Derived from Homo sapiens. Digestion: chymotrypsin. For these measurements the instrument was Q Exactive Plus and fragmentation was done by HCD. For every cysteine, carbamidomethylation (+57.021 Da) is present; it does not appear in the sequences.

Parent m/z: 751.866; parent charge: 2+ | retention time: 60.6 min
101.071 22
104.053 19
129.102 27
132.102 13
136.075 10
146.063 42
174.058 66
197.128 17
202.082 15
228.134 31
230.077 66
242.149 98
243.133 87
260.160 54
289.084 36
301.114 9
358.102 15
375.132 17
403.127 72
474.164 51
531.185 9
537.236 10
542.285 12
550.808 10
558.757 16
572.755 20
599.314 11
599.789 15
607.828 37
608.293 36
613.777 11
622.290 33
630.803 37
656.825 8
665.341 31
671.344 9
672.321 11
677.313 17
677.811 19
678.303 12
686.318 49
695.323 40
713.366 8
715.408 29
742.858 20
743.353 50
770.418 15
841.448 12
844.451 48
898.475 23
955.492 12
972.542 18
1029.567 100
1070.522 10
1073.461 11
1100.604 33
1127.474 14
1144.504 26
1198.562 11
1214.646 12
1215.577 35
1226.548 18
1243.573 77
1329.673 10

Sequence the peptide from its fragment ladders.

A neutral mass of 1501.717 Da follows from the precursor at m/z 751.866 with charge 2+.

The y series goes from the C-terminus, and its starting value is water plus a proton (19.018):
y1 132.102: +113.084 = L/I
y2 260.160: +128.058 = Q
y(n) 715.408: +455.248 = a stretch of undetermined residues
y(n) 844.451: +129.043 = E
y(n) 972.542: +128.091 = K
y(n) 1029.567: +57.025 = G
y(n) 1100.604: +71.037 = A
y(n) 1214.646: +114.042 = N
y(n) 1329.673: +115.027 = D
Going from the last y ion to the whole peptide (MH+): 173.05 = M with the terminal +42.01

Starting from a proton (1.007), the b series reads from the N-terminus:
b1 174.058: +173.051 = M with the terminal +42.01
b2 289.084: +115.026 = D
b3 403.127: +114.043 = N
b4 474.164: +71.037 = A
b5 531.185: +57.021 = G
b(n) 1073.461: +542.276 = a stretch of undetermined residues
b(n) 1144.504: +71.043 = A
b(n) 1243.573: +99.069 = V
Remainder from the last b ion to MH+ minus water: 241.14 = a gap that fits L/I + Q (order open)

The complement of y 715.408 lies 285.14 from b 1073.461: a gap that fits E + R, or V + W (order open)

Reading, N- to C-terminus: (+42.01)-MDNAGKE(285.14 Da)AVQL (unresolved stretches are given as masses). Leu and Ile weigh the same, so both are written L.

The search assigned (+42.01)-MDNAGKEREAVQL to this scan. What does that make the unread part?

285.14 Da is RE, whose residues add up to 285.144.
Total: 1501.719 Da calculated, 1501.717 Da from the precursor.

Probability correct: 99%
Fragment annotation: Imm-Q = 101.071, Imm-M = 104.053, y1 = 132.102, a1 = 146.063, b1 = 174.058, internal DN-CO = 202.082, internal VQ = 228.134, internal DN = 230.077, y2-H2O = 242.149, y2-NH3 = 243.133, y2 = 260.160, b2 = 289.084, internal DNA = 301.114, a3 = 375.132, b3 = 403.127, b4 = 474.164, b5 = 531.185, b9 2+ = 537.236, y5-NH3 = 542.285, y10 2+ = 550.808, b10 2+ = 572.755, y11-NH3 2+ = 599.314, y11 2+ = 607.828, b11-NH3 2+ = 613.777, b11 2+ = 622.290, y12-NH3 2+ = 656.825, y12 2+ = 665.341, b12-H2O 2+ = 677.313, b12-NH3 2+ = 677.811, b12 2+ = 686.318, y6 = 715.408, precursor-H2O 2+ = 742.858, precursor-NH3 2+ = 743.353, y7 = 844.451, y8 = 972.542, y9 = 1029.567, b9 = 1073.461, y10 = 1100.604, b10-NH3 = 1127.474, b10 = 1144.504, y11 = 1214.646, a11 = 1215.577, b11-NH3 = 1226.548, b11 = 1243.573, y12 = 1329.673